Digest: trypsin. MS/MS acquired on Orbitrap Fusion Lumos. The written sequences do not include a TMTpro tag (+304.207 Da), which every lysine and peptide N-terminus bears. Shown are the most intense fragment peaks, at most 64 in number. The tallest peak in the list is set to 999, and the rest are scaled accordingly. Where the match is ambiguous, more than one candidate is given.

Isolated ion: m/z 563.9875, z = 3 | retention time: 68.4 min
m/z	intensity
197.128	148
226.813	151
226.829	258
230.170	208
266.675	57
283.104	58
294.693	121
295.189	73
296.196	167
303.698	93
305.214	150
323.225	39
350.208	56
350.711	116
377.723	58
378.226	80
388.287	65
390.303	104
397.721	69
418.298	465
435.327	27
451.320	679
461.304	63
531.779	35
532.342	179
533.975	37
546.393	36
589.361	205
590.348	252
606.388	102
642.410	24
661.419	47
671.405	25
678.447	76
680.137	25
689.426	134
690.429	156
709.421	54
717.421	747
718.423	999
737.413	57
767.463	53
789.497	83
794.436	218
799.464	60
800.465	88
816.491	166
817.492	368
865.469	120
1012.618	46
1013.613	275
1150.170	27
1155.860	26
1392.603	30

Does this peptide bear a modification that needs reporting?
Yes, list oxidation on M7.

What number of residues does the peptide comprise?
10 amino acid residues.

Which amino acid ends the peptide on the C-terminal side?
Lysine, i.e. K.

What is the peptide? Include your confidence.
1. IDGFGAM[Oxidation]NLK	very high, 99%

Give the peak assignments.
305.214,whole tag
390.303,a1
418.298,b1
451.320,y1
546.393,y2-H2O
590.348,b3
661.419,y3-NH3
678.447,y3
709.421,a4
737.413,b4
794.436,b5
865.469,b6

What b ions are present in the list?
b1, b3, b4, b5 and b6.

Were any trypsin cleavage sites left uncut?
Count: 0.